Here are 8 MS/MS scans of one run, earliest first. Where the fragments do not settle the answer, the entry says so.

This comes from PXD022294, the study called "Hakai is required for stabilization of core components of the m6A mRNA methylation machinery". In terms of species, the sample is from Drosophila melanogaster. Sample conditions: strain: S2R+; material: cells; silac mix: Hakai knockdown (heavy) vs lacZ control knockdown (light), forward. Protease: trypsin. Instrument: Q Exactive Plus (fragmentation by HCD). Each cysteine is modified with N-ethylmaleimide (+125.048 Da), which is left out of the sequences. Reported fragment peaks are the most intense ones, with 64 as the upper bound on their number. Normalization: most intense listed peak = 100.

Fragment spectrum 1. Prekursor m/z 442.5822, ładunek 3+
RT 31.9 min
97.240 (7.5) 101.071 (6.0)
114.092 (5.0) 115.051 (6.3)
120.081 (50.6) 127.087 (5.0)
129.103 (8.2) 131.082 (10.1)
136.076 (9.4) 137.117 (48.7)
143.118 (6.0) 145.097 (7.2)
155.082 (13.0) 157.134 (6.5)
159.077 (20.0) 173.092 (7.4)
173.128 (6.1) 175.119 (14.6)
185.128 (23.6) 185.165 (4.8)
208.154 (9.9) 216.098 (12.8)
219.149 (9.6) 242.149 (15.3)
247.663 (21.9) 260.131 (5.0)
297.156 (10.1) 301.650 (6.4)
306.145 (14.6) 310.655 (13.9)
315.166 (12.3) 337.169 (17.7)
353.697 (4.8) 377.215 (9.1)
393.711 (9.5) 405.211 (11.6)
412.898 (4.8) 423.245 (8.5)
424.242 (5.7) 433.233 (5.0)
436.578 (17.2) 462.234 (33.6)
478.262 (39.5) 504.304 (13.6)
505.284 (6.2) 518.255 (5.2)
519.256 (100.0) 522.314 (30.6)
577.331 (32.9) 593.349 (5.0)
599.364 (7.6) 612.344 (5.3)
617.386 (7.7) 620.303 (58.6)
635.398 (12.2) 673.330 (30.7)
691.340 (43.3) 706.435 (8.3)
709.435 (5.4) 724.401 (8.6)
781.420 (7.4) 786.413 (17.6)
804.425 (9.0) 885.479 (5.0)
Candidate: AK(+8)NTVIATGGYGR(+10)
Assignment confidence: 0.98
Formula: C44[13C]12H94N12[15N]6O18
Mass error: +2.2 ppm
Bonds covered: 10 of 12
Source protein: Succinate dehydrogenase [ubiquinone] flavoprotein subunit, mitochondrial (SdhA, Q94523)
Order not shown by the fragments: A1-K2, N3-T4
Peak identities:
97.240 (7.5) [?] 101.071 (6.0) [?]
114.092 (5.0) [?] 115.051 (6.3) [internal GG]
120.081 (50.6) [?] 127.087 (5.0) [?]
129.103 (8.2) [?] 131.082 (10.1) [internal TG-CO]
136.076 (9.4) [imm(Y)] 137.117 (48.7) [?]
143.118 (6.0) [?] 145.097 (7.2) [internal AT-CO]
155.082 (13.0) [internal AT-H2O] 157.134 (6.5) [?]
159.077 (20.0) [internal TG] 173.092 (7.4) [internal AT]
173.128 (6.1) [?] 175.119 (14.6) [?]
185.128 (23.6) [y1] 185.165 (4.8) [?]
208.154 (9.9) [b2] 216.098 (12.8) [internal NT]
219.149 (9.6) [?] 242.149 (15.3) [y2]
247.663 (21.9) [?] 260.131 (5.0) [y5^2]
297.156 (10.1) [internal NTV-H2O] 301.650 (6.4) [y6-H2O^2]
306.145 (14.6) [?] 310.655 (13.9) [y6^2]
315.166 (12.3) [internal NTV] 337.169 (17.7) [y7-H2O^2]
353.697 (4.8) [?] 377.215 (9.1) [?]
393.711 (9.5) [y8-H2O^2] 405.211 (11.6) [y3]
412.898 (4.8) [?] 423.245 (8.5) [b4]
424.242 (5.7) [b9-NH3^2] 433.233 (5.0) [?]
436.578 (17.2) [prec-H2O^3] 462.234 (33.6) [y4]
478.262 (39.5) [?] 504.304 (13.6) [b5-H2O]
505.284 (6.2) [b5-NH3] 518.255 (5.2) [?]
519.256 (100.0) [y5] 522.314 (30.6) [b5]
577.331 (32.9) [?] 593.349 (5.0) [?]
599.364 (7.6) [?] 612.344 (5.3) [?]
617.386 (7.7) [b6-H2O] 620.303 (58.6) [y6]
635.398 (12.2) [b6] 673.330 (30.7) [y7-H2O]
691.340 (43.3) [y7] 706.435 (8.3) [b7]
709.435 (5.4) [?] 724.401 (8.6) [?]
781.420 (7.4) [?] 786.413 (17.6) [y8-H2O]
804.425 (9.0) [y8] 885.479 (5.0) [y9-H2O]

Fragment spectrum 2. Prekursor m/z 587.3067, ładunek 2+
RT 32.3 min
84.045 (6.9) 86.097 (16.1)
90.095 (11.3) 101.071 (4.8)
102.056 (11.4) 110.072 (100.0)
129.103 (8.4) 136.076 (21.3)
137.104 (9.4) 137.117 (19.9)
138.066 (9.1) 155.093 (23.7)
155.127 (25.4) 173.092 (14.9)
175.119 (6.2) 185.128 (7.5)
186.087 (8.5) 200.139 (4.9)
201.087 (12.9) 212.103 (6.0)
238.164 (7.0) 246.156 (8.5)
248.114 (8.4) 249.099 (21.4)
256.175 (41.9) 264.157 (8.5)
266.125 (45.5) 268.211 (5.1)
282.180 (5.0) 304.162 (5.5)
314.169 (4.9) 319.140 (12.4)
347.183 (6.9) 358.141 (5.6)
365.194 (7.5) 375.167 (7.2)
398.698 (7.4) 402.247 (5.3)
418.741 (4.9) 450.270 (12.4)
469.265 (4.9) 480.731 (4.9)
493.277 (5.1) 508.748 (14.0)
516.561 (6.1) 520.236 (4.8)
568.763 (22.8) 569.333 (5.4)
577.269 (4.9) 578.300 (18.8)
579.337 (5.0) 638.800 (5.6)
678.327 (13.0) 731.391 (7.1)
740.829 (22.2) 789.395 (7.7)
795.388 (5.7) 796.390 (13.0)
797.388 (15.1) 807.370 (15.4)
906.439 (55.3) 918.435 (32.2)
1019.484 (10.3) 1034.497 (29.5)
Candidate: R(+10)FPGYSAETK(+8)
Assignment confidence: 0.40
Also possible: something unlisted [0.60]
Peak identities:
84.045 (6.9) [imm(E-H2O)] 86.097 (16.1) [?]
90.095 (11.3) [?] 101.071 (4.8) [?]
102.056 (11.4) [imm(E)] 110.072 (100.0) [?]
129.103 (8.4) [?] 136.076 (21.3) [imm(Y)]
137.104 (9.4) [?] 137.117 (19.9) [y1-H2O]
138.066 (9.1) [?] 155.093 (23.7) [?]
155.127 (25.4) [y1] 173.092 (14.9) [?]
175.119 (6.2) [?] 185.128 (7.5) [?]
186.087 (8.5) [?] 200.139 (4.9) [?]
201.087 (12.9) [?] 212.103 (6.0) [?]
238.164 (7.0) [y2-H2O] 246.156 (8.5) [?]
248.114 (8.4) [?] 249.099 (21.4) [?]
256.175 (41.9) [y2] 264.157 (8.5) [?]
266.125 (45.5) [?] 268.211 (5.1) [?]
282.180 (5.0) [?] 304.162 (5.5) [?]
314.169 (4.9) [?] 319.140 (12.4) [?]
347.183 (6.9) [?] 358.141 (5.6) [?]
365.194 (7.5) [?] 375.167 (7.2) [?]
398.698 (7.4) [?] 402.247 (5.3) [?]
418.741 (4.9) [?] 450.270 (12.4) [?]
469.265 (4.9) [?] 480.731 (4.9) [?]
493.277 (5.1) [?] 508.748 (14.0) [?]
516.561 (6.1) [?] 520.236 (4.8) [?]
568.763 (22.8) [?] 569.333 (5.4) [?]
577.269 (4.9) [?] 578.300 (18.8) [prec-H2O^2]
579.337 (5.0) [?] 638.800 (5.6) [?]
678.327 (13.0) [?] 731.391 (7.1) [?]
740.829 (22.2) [?] 789.395 (7.7) [b7]
795.388 (5.7) [?] 796.390 (13.0) [?]
797.388 (15.1) [?] 807.370 (15.4) [?]
906.439 (55.3) [?] 918.435 (32.2) [b8]
1019.484 (10.3) [b9] 1034.497 (29.5) [?]

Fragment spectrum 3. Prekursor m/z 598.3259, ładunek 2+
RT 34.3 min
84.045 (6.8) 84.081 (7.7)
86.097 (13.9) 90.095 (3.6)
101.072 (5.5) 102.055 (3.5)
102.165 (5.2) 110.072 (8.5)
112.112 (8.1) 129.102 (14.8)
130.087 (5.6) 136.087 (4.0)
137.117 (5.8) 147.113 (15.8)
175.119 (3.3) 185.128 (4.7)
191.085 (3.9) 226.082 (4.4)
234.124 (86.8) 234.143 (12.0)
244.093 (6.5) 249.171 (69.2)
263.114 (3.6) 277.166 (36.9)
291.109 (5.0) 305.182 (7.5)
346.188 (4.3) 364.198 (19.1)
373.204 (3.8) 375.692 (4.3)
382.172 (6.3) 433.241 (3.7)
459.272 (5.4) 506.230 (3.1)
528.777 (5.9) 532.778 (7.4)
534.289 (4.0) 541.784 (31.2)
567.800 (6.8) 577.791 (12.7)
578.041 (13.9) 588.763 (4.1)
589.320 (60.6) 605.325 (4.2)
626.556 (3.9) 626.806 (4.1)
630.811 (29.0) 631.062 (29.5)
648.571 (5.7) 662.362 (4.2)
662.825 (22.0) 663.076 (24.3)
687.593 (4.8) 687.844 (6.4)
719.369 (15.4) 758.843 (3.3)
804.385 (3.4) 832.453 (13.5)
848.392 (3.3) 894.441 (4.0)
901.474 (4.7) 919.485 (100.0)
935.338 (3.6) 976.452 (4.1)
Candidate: (+26)-IHSINATQASK
Assignment confidence: 0.85
Also possible: something unlisted [0.15]
Mass error: +1.3 ppm
Bonds covered: 10 of 10
Source protein: transketolase (Tkt, Q9VHN7)
Order not shown by the fragments: none
Peak identities:
84.045 (6.8) [imm(Q-NH3)] 84.081 (7.7) [imm(K-NH3)]
86.097 (13.9) [imm(L/I)] 90.095 (3.6) [?]
101.072 (5.5) [imm(Q)] 102.055 (3.5) [?]
102.165 (5.2) [?] 110.072 (8.5) [imm(H)]
112.112 (8.1) [a1] 129.102 (14.8) [y1-H2O]
130.087 (5.6) [y1-NH3] 136.087 (4.0) [?]
137.117 (5.8) [?] 147.113 (15.8) [y1]
175.119 (3.3) [?] 185.128 (4.7) [?]
191.085 (3.9) [?] 226.082 (4.4) [?]
234.124 (86.8) [?] 234.143 (12.0) [y2]
244.093 (6.5) [?] 249.171 (69.2) [a2]
263.114 (3.6) [?] 277.166 (36.9) [b2]
291.109 (5.0) [?] 305.182 (7.5) [y3]
346.188 (4.3) [b3-H2O] 364.198 (19.1) [b3]
373.204 (3.8) [b7-H2O^2] 375.692 (4.3) [?]
382.172 (6.3) [?] 433.241 (3.7) [y4]
459.272 (5.4) [b4-H2O] 506.230 (3.1) [?]
528.777 (5.9) [y10^2] 532.778 (7.4) [?]
534.289 (4.0) [y5] 541.784 (31.2) [?]
567.800 (6.8) [?] 577.791 (12.7) [?]
578.041 (13.9) [?] 588.763 (4.1) [?]
589.320 (60.6) [prec-H2O^2] 605.325 (4.2) [y6]
626.556 (3.9) [?] 626.806 (4.1) [?]
630.811 (29.0) [?] 631.062 (29.5) [?]
648.571 (5.7) [?] 662.362 (4.2) [b6]
662.825 (22.0) [?] 663.076 (24.3) [?]
687.593 (4.8) [?] 687.844 (6.4) [?]
719.369 (15.4) [y7] 758.843 (3.3) [?]
804.385 (3.4) [?] 832.453 (13.5) [y8]
848.392 (3.3) [?] 894.441 (4.0) [?]
901.474 (4.7) [y9-H2O] 919.485 (100.0) [y9]
935.338 (3.6) [?] 976.452 (4.1) [?]

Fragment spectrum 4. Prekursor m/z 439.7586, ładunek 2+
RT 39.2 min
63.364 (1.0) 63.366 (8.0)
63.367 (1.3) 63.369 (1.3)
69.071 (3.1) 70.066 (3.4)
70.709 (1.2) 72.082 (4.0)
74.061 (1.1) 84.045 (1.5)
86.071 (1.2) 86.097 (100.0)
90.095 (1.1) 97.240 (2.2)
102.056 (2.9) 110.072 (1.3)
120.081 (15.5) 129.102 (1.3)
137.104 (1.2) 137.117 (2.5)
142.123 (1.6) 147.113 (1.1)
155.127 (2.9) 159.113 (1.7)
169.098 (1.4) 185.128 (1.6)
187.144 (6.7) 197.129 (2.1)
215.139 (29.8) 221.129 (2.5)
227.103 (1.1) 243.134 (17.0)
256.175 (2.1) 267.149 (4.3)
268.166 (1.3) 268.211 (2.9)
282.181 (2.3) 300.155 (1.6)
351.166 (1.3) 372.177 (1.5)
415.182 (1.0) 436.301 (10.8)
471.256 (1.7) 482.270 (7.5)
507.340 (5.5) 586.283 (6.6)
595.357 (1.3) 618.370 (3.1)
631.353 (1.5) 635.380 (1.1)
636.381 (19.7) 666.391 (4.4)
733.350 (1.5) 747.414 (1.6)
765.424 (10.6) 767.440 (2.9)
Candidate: IEEAPALK(+8)
Assignment confidence: 0.99
Formula: C33[13C]6H67N7[15N]2O13
Mass error: +3.0 ppm
Bonds covered: 6 of 7
Source protein: Serine/threonine-protein phosphatase 2B catalytic subunit 2 (Pp2B-14D, Q27889)
Order not shown by the fragments: P5-A6
Peak identities:
63.364 (1.0) [?] 63.366 (8.0) [?]
63.367 (1.3) [?] 63.369 (1.3) [?]
69.071 (3.1) [?] 70.066 (3.4) [imm(P)]
70.709 (1.2) [?] 72.082 (4.0) [?]
74.061 (1.1) [?] 84.045 (1.5) [imm(E-H2O)]
86.071 (1.2) [?] 86.097 (100.0) [imm(L/I)]
90.095 (1.1) [?] 97.240 (2.2) [?]
102.056 (2.9) [imm(E)] 110.072 (1.3) [?]
120.081 (15.5) [?] 129.102 (1.3) [?]
137.104 (1.2) [?] 137.117 (2.5) [y1-H2O]
142.123 (1.6) [?] 147.113 (1.1) [?]
155.127 (2.9) [y1] 159.113 (1.7) [?]
169.098 (1.4) [internal AP] 185.128 (1.6) [internal AL]
187.144 (6.7) [?] 197.129 (2.1) [?]
215.139 (29.8) [a2] 221.129 (2.5) [?]
227.103 (1.1) [?] 243.134 (17.0) [b2]
256.175 (2.1) [?] 267.149 (4.3) [?]
268.166 (1.3) [?] 268.211 (2.9) [y2]
282.181 (2.3) [internal PAL] 300.155 (1.6) [?]
351.166 (1.3) [?] 372.177 (1.5) [b3]
415.182 (1.0) [?] 436.301 (10.8) [y4]
471.256 (1.7) [?] 482.270 (7.5) [?]
507.340 (5.5) [y5] 586.283 (6.6) [?]
595.357 (1.3) [?] 618.370 (3.1) [y6-H2O]
631.353 (1.5) [?] 635.380 (1.1) [?]
636.381 (19.7) [y6] 666.391 (4.4) [?]
733.350 (1.5) [?] 747.414 (1.6) [y7-H2O]
765.424 (10.6) [y7] 767.440 (2.9) [?]

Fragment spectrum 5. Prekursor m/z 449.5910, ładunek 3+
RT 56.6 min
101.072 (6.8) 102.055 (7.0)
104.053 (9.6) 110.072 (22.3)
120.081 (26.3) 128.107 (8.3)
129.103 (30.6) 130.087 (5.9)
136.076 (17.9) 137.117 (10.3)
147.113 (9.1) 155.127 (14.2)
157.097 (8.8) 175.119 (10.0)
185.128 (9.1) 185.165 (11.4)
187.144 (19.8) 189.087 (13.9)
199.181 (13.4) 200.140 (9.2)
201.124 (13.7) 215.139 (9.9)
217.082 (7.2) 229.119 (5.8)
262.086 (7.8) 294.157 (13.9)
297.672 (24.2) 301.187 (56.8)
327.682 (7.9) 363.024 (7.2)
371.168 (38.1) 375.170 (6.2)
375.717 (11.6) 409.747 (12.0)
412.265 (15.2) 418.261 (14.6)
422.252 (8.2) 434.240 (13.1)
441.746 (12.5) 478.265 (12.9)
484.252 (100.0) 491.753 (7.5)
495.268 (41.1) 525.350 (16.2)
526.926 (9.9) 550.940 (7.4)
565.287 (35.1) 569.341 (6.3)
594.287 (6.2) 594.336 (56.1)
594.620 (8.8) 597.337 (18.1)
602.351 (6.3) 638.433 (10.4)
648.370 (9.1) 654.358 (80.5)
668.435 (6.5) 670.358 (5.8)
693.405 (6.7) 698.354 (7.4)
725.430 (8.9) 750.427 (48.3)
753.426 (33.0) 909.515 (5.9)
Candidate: (ac)-RGDIIGVVGHPGK
Assignment confidence: 0.70
Also possible: something unlisted [0.30]
Peak identities:
101.072 (6.8) [?] 102.055 (7.0) [?]
104.053 (9.6) [?] 110.072 (22.3) [imm(H)]
120.081 (26.3) [?] 128.107 (8.3) [?]
129.103 (30.6) [y1-H2O] 130.087 (5.9) [y1-NH3]
136.076 (17.9) [?] 137.117 (10.3) [?]
147.113 (9.1) [y1] 155.127 (14.2) [?]
157.097 (8.8) [internal GV] 175.119 (10.0) [?]
185.128 (9.1) [?] 185.165 (11.4) [?]
187.144 (19.8) [?] 189.087 (13.9) [?]
199.181 (13.4) [?] 200.140 (9.2) [?]
201.124 (13.7) [internal DI-CO] 215.139 (9.9) [?]
217.082 (7.2) [?] 229.119 (5.8) [internal DI]
262.086 (7.8) [?] 294.157 (13.9) [internal VGH]
297.672 (24.2) [y6^2] 301.187 (56.8) [y3]
327.682 (7.9) [b6^2] 363.024 (7.2) [?]
371.168 (38.1) [b3] 375.170 (6.2) [?]
375.717 (11.6) [y8^2] 409.747 (12.0) [?]
412.265 (15.2) [?] 418.261 (14.6) [?]
422.252 (8.2) [?] 434.240 (13.1) [?]
441.746 (12.5) [?] 478.265 (12.9) [?]
484.252 (100.0) [b4] 491.753 (7.5) [?]
495.268 (41.1) [y5] 525.350 (16.2) [?]
526.926 (9.9) [?] 550.940 (7.4) [?]
565.287 (35.1) [?] 569.341 (6.3) [a5]
594.287 (6.2) [?] 594.336 (56.1) [y6]
594.620 (8.8) [?] 597.337 (18.1) [b5]
602.351 (6.3) [?] 638.433 (10.4) [?]
648.370 (9.1) [?] 654.358 (80.5) [b6]
668.435 (6.5) [?] 670.358 (5.8) [?]
693.405 (6.7) [y7] 698.354 (7.4) [?]
725.430 (8.9) [a7] 750.427 (48.3) [y8]
753.426 (33.0) [b7] 909.515 (5.9) [b9]

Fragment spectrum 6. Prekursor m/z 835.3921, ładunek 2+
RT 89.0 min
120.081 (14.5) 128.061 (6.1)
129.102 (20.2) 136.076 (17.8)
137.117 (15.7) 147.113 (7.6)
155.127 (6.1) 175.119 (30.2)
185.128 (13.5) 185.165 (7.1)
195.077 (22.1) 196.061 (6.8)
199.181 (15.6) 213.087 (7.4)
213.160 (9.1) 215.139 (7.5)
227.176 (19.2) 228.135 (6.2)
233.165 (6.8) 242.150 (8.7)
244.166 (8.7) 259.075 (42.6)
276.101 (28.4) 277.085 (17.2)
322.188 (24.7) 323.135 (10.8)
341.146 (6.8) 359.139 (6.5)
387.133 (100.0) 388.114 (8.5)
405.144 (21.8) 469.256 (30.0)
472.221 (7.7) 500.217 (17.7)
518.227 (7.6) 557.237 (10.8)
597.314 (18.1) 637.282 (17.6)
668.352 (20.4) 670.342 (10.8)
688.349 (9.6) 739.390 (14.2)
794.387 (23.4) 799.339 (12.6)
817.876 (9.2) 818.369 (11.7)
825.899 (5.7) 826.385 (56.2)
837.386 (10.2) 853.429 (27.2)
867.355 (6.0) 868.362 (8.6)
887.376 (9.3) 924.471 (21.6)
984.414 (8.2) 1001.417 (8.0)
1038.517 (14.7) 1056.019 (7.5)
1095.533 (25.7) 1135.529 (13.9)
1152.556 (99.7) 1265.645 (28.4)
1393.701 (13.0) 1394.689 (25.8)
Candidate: Q(deam)M(ox)QLGGNANAAQFFR
Assignment confidence: 0.95
Formula: C71H108N22O23S
Mass error: +1.1 ppm
Bonds covered: 13 of 14
Source protein: ADP-ribosylation factor GTPase activating protein 3, isoform H (ArfGAP3, A8JNX0)
Order not shown by the fragments: Q1-M2
Peak identities:
120.081 (14.5) [imm(F)] 128.061 (6.1) [?]
129.102 (20.2) [?] 136.076 (17.8) [?]
137.117 (15.7) [?] 147.113 (7.6) [?]
155.127 (6.1) [?] 175.119 (30.2) [y1]
185.128 (13.5) [?] 185.165 (7.1) [?]
195.077 (22.1) [?] 196.061 (6.8) [?]
199.181 (15.6) [?] 213.087 (7.4) [b2-CH4SO]
213.160 (9.1) [?] 215.139 (7.5) [?]
227.176 (19.2) [?] 228.135 (6.2) [internal LGG]
233.165 (6.8) [?] 242.150 (8.7) [internal QL]
244.166 (8.7) [?] 259.075 (42.6) [b2-H2O]
276.101 (28.4) [internal M(ox)Q] 277.085 (17.2) [b2]
322.188 (24.7) [y2] 323.135 (10.8) [?]
341.146 (6.8) [b3-CH4SO] 359.139 (6.5) [?]
387.133 (100.0) [b3-H2O] 388.114 (8.5) [b3-NH3]
405.144 (21.8) [b3] 469.256 (30.0) [y3]
472.221 (7.7) [?] 500.217 (17.7) [b4-H2O]
518.227 (7.6) [b4] 557.237 (10.8) [b5-H2O]
597.314 (18.1) [y4] 637.282 (17.6) [?]
668.352 (20.4) [y5] 670.342 (10.8) [?]
688.349 (9.6) [?] 739.390 (14.2) [y6]
794.387 (23.4) [?] 799.339 (12.6) [b8-H2O]
817.876 (9.2) [?] 818.369 (11.7) [?]
825.899 (5.7) [?] 826.385 (56.2) [prec-H2O^2]
837.386 (10.2) [?] 853.429 (27.2) [y7]
867.355 (6.0) [?] 868.362 (8.6) [?]
887.376 (9.3) [?] 924.471 (21.6) [y8]
984.414 (8.2) [b10-H2O] 1001.417 (8.0) [?]
1038.517 (14.7) [y9] 1056.019 (7.5) [?]
1095.533 (25.7) [y10] 1135.529 (13.9) [y11-NH3]
1152.556 (99.7) [y11] 1265.645 (28.4) [y12]
1393.701 (13.0) [y13] 1394.689 (25.8) [?]

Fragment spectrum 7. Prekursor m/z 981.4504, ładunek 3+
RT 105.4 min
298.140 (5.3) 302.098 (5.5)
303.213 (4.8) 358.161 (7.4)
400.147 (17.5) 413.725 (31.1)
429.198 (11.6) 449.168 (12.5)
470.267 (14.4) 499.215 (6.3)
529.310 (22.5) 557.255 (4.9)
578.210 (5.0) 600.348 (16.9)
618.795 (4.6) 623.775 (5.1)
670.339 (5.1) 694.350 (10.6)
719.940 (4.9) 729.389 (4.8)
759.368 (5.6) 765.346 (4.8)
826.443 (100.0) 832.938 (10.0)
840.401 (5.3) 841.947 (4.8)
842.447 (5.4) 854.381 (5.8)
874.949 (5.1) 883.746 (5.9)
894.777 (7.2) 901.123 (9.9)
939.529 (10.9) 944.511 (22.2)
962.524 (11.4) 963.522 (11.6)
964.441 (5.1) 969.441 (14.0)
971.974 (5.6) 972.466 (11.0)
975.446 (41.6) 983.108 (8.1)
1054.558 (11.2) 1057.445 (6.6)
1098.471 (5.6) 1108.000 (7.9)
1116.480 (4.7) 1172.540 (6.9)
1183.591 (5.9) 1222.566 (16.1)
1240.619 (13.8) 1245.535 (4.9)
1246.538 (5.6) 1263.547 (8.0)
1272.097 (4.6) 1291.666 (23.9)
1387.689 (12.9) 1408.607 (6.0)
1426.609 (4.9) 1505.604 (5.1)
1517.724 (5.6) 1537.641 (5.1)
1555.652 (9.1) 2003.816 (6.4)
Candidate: (ac)-ENNVTKDDGTFYEFGEDIPEAPERK
Assignment confidence: 0.80
Also possible: something unlisted [0.20]
Peak identities:
298.140 (5.3) [internal PEA] 302.098 (5.5) [internal GED]
303.213 (4.8) [y2] 358.161 (7.4) [internal EDI]
400.147 (17.5) [b3] 413.725 (31.1) [y7^2]
429.198 (11.6) [?] 449.168 (12.5) [internal FGED]
470.267 (14.4) [y8^2] 499.215 (6.3) [b4]
529.310 (22.5) [y4] 557.255 (4.9) [?]
578.210 (5.0) [?] 600.348 (16.9) [y5]
618.795 (4.6) [?] 623.775 (5.1) [?]
670.339 (5.1) [?] 694.350 (10.6) [y12^2]
719.940 (4.9) [?] 729.389 (4.8) [y6]
759.368 (5.6) [?] 765.346 (4.8) [?]
826.443 (100.0) [y7] 832.938 (10.0) [?]
840.401 (5.3) [y14^2] 841.947 (4.8) [?]
842.447 (5.4) [?] 854.381 (5.8) [?]
874.949 (5.1) [?] 883.746 (5.9) [?]
894.777 (7.2) [?] 901.123 (9.9) [?]
939.529 (10.9) [y8] 944.511 (22.2) [?]
962.524 (11.4) [?] 963.522 (11.6) [?]
964.441 (5.1) [?] 969.441 (14.0) [?]
971.974 (5.6) [?] 972.466 (11.0) [?]
975.446 (41.6) [prec-H2O^3] 983.108 (8.1) [?]
1054.558 (11.2) [y9] 1057.445 (6.6) [?]
1098.471 (5.6) [b10-H2O] 1108.000 (7.9) [y19^2]
1116.480 (4.7) [b10] 1172.540 (6.9) [?]
1183.591 (5.9) [y10] 1222.566 (16.1) [y21^2]
1240.619 (13.8) [y11] 1245.535 (4.9) [b11-H2O]
1246.538 (5.6) [b11-NH3] 1263.547 (8.0) [b11]
1272.097 (4.6) [y22^2] 1291.666 (23.9) [?]
1387.689 (12.9) [y12] 1408.607 (6.0) [b12-H2O]
1426.609 (4.9) [b12] 1505.604 (5.1) [?]
1517.724 (5.6) [?] 1537.641 (5.1) [b13-H2O]
1555.652 (9.1) [b13] 2003.816 (6.4) [b17]

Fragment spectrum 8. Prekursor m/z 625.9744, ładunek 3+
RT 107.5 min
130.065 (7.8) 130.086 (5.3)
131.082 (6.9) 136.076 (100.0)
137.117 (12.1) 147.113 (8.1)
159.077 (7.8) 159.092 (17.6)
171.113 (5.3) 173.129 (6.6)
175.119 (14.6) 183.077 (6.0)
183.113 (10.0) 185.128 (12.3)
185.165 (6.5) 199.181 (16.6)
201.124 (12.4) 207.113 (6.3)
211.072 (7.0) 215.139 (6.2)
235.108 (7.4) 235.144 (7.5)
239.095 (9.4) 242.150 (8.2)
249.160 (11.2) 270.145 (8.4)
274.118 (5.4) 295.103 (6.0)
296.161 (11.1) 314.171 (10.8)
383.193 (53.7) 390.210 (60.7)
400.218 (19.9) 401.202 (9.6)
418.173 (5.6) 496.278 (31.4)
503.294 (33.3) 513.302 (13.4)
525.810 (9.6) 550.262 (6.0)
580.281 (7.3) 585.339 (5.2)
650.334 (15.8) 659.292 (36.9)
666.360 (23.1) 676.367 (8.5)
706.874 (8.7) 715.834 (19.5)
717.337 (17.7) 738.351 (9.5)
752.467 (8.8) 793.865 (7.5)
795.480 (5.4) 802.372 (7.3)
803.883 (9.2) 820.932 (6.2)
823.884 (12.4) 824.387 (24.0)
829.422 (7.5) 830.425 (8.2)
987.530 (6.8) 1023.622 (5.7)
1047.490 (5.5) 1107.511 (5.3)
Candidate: SALQCVMEVDEERIK with an M+1 precursor
Assignment confidence: 0.30
Also possible: something unlisted [0.70]
Peak identities:
130.065 (7.8) [?] 130.086 (5.3) [y1-NH3]
131.082 (6.9) [a2] 136.076 (100.0) [?]
137.117 (12.1) [?] 147.113 (8.1) [y1]
159.077 (7.8) [b2] 159.092 (17.6) [?]
171.113 (5.3) [?] 173.129 (6.6) [?]
175.119 (14.6) [?] 183.077 (6.0) [?]
183.113 (10.0) [?] 185.128 (12.3) [?]
185.165 (6.5) [?] 199.181 (16.6) [?]
201.124 (12.4) [?] 207.113 (6.3) [?]
211.072 (7.0) [?] 215.139 (6.2) [?]
235.108 (7.4) [?] 235.144 (7.5) [?]
239.095 (9.4) [?] 242.150 (8.2) [?]
249.160 (11.2) [?] 270.145 (8.4) [?]
274.118 (5.4) [?] 295.103 (6.0) [?]
296.161 (11.1) [?] 314.171 (10.8) [?]
383.193 (53.7) [b4-NH3] 390.210 (60.7) [?]
400.218 (19.9) [b4] 401.202 (9.6) [?]
418.173 (5.6) [?] 496.278 (31.4) [?]
503.294 (33.3) [?] 513.302 (13.4) [?]
525.810 (9.6) [?] 550.262 (6.0) [?]
580.281 (7.3) [?] 585.339 (5.2) [?]
650.334 (15.8) [?] 659.292 (36.9) [?]
666.360 (23.1) [?] 676.367 (8.5) [?]
706.874 (8.7) [?] 715.834 (19.5) [?]
717.337 (17.7) [?] 738.351 (9.5) [y11^2]
752.467 (8.8) [?] 793.865 (7.5) [y12-NH3^2]
795.480 (5.4) [?] 802.372 (7.3) [y12^2]
803.883 (9.2) [?] 820.932 (6.2) [?]
823.884 (12.4) [?] 824.387 (24.0) [?]
829.422 (7.5) [?] 830.425 (8.2) [?]
987.530 (6.8) [?] 1023.622 (5.7) [?]
1047.490 (5.5) [?] 1107.511 (5.3) [?]